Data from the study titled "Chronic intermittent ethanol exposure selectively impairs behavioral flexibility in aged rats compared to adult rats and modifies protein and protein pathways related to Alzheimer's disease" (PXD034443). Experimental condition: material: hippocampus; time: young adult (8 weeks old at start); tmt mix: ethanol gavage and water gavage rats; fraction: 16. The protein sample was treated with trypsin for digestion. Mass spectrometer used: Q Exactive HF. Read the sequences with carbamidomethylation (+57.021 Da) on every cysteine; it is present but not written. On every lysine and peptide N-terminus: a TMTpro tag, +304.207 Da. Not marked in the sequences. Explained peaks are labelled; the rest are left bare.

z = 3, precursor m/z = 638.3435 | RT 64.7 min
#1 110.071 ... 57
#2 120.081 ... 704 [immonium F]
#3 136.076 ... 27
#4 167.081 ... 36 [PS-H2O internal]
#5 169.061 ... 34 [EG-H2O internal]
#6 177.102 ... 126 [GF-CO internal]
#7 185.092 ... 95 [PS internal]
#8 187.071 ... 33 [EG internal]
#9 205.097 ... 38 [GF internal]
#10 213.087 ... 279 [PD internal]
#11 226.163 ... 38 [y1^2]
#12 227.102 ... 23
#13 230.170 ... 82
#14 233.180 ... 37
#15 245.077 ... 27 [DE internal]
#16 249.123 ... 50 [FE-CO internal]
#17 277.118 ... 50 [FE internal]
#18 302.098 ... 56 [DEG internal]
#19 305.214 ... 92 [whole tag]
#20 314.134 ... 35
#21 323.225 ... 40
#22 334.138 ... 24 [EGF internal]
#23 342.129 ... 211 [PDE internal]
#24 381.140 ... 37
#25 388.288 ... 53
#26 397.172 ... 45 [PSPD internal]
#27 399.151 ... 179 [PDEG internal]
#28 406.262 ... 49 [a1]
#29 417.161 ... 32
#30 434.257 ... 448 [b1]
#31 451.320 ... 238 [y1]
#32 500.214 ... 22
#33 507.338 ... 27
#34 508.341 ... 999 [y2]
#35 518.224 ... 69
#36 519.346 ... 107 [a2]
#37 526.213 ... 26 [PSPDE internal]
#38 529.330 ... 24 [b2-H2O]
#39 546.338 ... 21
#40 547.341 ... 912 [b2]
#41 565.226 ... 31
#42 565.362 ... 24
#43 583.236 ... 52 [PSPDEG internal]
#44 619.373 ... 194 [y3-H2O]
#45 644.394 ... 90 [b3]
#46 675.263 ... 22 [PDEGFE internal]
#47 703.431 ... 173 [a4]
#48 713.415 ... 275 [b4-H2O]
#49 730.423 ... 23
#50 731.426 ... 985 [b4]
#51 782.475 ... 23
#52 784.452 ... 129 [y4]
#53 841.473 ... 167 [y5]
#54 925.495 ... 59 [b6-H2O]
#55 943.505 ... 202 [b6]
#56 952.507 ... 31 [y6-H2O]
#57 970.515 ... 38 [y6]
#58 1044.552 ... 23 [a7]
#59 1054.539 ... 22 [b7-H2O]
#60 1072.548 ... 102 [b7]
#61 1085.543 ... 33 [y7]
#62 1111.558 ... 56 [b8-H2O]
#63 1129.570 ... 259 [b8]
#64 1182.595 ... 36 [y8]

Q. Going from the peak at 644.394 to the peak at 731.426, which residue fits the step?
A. Spacing 87.032 -> serine (S), residue mass 87.032.

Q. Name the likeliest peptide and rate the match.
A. ELPSPDEGFEGK (confident)

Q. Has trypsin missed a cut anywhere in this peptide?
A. Missed cleavages: none.

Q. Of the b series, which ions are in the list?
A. b1, b2, b3, b4, b6, b7 and b8.